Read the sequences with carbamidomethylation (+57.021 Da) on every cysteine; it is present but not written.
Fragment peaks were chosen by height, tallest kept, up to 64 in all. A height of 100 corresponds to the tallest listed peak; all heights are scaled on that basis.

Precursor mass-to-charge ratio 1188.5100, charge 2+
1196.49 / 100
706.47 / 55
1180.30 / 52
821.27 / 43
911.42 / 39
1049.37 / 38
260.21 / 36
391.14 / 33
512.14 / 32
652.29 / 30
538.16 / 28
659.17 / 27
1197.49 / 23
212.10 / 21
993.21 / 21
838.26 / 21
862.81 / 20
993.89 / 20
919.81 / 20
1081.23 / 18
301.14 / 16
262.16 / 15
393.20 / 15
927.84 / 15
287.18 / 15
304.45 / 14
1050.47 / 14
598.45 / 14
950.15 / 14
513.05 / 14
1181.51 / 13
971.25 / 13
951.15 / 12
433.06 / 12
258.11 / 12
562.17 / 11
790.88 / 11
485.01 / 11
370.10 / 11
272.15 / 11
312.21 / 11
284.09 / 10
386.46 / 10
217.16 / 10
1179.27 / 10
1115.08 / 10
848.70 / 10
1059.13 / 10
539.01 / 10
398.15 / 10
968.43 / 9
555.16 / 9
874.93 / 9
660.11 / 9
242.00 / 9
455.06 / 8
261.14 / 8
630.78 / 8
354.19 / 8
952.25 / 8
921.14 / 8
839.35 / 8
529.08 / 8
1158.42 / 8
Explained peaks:
| m/z | ion |
|---|---|
| 260.21 | y2 +LK |
| 391.14 | y3 +M |
| 538.16 | y4 +F |
| 652.29 | y5 +N |
| 838.26 | y6 +W |
| 1049.37 | y8 +PN |
| 1180.30 | y9 +M |
| 1115.08 | y18++ |
| 433.06 | b3 +FRE |
| 706.47 | b6 +GTD |
| 821.27 | b7 +D |
| 950.15 | b8 +E |
| 1081.23 | b9 +M |
| 1196.49 | b10 +D |
| 287.18 | b2-NH3 |
| 539.01 | y4 13C |
| 839.35 | y6 13C |
| 1050.47 | y8 13C |
| 1197.49 | b10 13C |
Possible sequences:
1. FREGTDDEMDMPNWNFMLK, 0.99
Formula: C103H150N26O33S3
Theoretical neutral mass: 2375.0021 Da
Precursor mass error: +1.4 ppm
Intensity explained: 48%
Bonds covered: 13 of 18
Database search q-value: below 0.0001
Taxon: Bacillus subtilis

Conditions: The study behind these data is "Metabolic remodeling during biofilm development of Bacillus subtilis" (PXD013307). The sample was taken from Bacillus subtilis subsp. subtilis NCIB 3610 = ATCC 6051 = DSM 10. The sample was digested using trypsin. Method used for fragmentation: HCD. Fragments were measured at unit resolution, so match them within 0.5 m/z.